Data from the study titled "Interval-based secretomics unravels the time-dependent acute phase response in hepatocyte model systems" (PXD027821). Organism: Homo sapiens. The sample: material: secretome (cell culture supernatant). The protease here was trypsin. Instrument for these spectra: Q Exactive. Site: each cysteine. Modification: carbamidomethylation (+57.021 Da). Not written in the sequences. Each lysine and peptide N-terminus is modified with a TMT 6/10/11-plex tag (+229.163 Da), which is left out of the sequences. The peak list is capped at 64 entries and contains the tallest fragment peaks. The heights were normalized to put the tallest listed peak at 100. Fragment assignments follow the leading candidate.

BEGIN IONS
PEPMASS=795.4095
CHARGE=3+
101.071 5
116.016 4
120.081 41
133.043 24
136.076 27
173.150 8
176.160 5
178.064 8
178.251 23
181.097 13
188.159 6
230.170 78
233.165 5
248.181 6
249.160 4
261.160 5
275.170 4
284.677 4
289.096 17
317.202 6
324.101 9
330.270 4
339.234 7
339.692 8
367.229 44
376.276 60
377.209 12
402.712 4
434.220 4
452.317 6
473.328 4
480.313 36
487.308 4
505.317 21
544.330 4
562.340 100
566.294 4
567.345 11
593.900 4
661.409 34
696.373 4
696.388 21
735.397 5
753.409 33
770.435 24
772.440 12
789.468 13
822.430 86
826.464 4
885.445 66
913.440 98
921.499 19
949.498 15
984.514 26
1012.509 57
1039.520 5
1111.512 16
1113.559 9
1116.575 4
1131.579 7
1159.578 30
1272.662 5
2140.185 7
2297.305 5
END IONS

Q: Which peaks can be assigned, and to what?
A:
y3	562.34
b6	913.44
intact tag	230.17
a6	885.45
y1	376.28
b7	1012.51
b1	367.23
F immonium	120.08
b2	480.31
y4	661.41
b5	753.41
b8	1159.58
Y immonium	136.08
a7	984.51
C(cam) immonium	133.04
y2	505.32
b4	696.39
int(CQ)	289.10
y6	949.50
y5	789.47
y5-NH3	772.44
b5^2	377.21
b3	567.35
int(YC)	324.10
b4-H2O^2	339.69
a1	339.23
a8	1131.58
a2	452.32
int(FI-CO)	233.17
Q immonium	101.07
b9	1272.66
b5-H2O	735.40
int(FI)	261.16
y2-H2O	487.31
y3-H2O	544.33
b3-H2O^2	275.17

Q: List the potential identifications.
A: HISEGCVFIYCQVGEK
Confidence: near certain, 99%

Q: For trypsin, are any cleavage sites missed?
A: Zero missed sites.

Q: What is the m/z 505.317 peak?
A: That peak, m/z 505.317, is y2: the last 2 residues (EK), charge 1+.